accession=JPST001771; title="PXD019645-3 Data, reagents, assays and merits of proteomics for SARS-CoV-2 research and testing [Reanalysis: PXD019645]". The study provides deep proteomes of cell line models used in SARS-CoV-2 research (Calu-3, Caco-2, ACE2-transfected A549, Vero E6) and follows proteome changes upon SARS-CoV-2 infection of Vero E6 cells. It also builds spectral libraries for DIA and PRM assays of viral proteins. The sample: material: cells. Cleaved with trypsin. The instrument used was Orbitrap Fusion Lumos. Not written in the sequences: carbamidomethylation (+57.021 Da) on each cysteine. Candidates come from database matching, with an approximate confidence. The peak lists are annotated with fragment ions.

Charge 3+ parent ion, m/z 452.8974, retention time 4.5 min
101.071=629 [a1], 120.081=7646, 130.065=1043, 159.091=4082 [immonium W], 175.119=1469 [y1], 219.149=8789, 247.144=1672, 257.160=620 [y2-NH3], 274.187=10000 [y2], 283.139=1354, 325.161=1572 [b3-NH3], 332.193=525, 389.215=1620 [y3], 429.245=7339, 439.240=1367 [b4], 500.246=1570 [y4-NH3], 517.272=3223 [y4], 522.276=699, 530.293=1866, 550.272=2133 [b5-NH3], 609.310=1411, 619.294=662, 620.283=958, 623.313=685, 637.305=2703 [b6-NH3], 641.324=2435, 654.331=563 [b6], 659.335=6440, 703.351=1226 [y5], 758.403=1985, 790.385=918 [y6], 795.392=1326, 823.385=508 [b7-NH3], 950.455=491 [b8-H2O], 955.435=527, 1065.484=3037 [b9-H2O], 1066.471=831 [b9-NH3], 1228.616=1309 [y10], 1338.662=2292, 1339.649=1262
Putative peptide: QGRPQSWQDVR [99%]
Modified residues: none | Elemental formula: C57H89N21O18 | Mass error: +0.7 ppm | Explained intensity: 44% | Bonds covered: 8 of 10 | Residues whose order the peaks leave open: G2-P4